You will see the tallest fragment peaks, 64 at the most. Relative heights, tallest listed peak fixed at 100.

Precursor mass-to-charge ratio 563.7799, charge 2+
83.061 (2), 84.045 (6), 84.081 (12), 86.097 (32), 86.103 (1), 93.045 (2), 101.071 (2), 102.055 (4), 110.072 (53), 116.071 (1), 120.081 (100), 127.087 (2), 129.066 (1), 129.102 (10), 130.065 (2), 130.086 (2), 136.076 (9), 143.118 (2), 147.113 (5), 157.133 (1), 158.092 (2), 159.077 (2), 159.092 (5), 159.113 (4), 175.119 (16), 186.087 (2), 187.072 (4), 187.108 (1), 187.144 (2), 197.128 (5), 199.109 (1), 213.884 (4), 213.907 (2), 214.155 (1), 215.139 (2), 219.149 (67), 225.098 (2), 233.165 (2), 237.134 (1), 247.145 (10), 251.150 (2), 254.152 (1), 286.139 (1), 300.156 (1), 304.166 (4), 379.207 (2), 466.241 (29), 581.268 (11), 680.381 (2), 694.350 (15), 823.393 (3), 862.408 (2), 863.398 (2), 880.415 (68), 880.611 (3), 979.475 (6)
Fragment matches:
y1+ +R	175.12
y3+ +GF	379.21
y4+ +S	466.24
y5+ +D	581.27
y6+ +L	694.35
y7+ +E	823.39
y8+ +G	880.42
y9+ +V	979.48
b2+ +FV	247.15
b3+ +G	304.17
y1-NH3+	158.09
y8-H2O+	862.41
a2+	219.15
int. GE-CO	159.08
int. GE	187.07
int. VGE	286.14
int. GEL	300.16
imm(E-H2O)	84.05
imm(L/I)	86.10
imm(E)	102.06
imm(F)	120.08
Interpretation: FVGELDSGFR
Conf.: very high
Modified residues: none; Theoretical neutral mass: 1125.5455 Da; Precursor error: -0.2 ppm; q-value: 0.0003; Protein match: Translin (DPMN_176342, A0A9D4EB35); Location: 151-160; Taxon: Dreissena polymorpha; Neutral mass: 1125.545 Da

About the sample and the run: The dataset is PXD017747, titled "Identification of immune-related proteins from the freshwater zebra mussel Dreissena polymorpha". The specimen is from Dreissena polymorpha. The protein sample was treated with trypsin for digestion. The mass spectrometer used for acquisition was Q Exactive HF.